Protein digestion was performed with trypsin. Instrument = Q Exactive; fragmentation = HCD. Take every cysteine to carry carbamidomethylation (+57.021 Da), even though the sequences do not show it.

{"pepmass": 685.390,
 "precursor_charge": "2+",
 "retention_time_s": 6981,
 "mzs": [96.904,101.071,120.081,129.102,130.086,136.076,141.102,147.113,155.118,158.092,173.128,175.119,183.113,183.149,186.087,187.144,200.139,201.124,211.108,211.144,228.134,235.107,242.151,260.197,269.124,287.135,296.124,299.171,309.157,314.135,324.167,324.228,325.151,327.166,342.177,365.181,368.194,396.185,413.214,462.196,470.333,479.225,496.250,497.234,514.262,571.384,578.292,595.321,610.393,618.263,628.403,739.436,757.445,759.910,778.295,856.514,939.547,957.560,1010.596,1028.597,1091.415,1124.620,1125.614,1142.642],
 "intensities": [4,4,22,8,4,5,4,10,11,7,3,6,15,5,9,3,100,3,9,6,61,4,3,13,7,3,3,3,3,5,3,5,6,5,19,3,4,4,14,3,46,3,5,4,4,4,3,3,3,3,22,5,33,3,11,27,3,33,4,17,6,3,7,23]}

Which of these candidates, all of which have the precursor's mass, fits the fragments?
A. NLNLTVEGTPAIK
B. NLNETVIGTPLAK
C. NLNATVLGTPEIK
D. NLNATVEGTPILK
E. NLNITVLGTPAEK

NLNATVEGTPILK, labeled D. The matched b and y ions number 6 for A, 5 for B, 11 for C, 14 for D and 5 for E.

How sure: confident
Peak identities:
m/z 129.102: y1-H2O
m/z 130.086: y1-NH3
m/z 147.113: y1
m/z 158.092: int(NA-CO)
m/z 173.128: int(TV-CO)
m/z 183.113: int(TV-H2O)
m/z 183.149: int(PI-CO)
m/z 186.087: int(NA)
m/z 200.139: a2
m/z 201.124: int(TV)
m/z 211.108: b2-NH3
m/z 211.144: int(PI)
m/z 228.134: b2
m/z 260.197: y2
m/z 269.124: int(NAT-H2O)
m/z 287.135: int(NAT)
m/z 299.171: int(LNA)
m/z 324.167: b3-H2O
m/z 324.228: int(PIL)
m/z 325.151: b3-NH3
m/z 342.177: b3
m/z 396.185: b4-NH3
m/z 413.214: b4
m/z 470.333: y4
m/z 496.250: b5-H2O
m/z 497.234: b5-NH3
m/z 514.262: b5
m/z 571.384: y5
m/z 595.321: b6-H2O
m/z 610.393: y6-H2O
m/z 628.403: y6
m/z 739.436: y7-H2O
m/z 757.445: y7
m/z 856.514: y8
m/z 939.547: y9-H2O
m/z 957.560: y9
m/z 1010.596: y10-H2O
m/z 1028.597: y10
m/z 1125.614: y11-NH3
m/z 1142.642: y11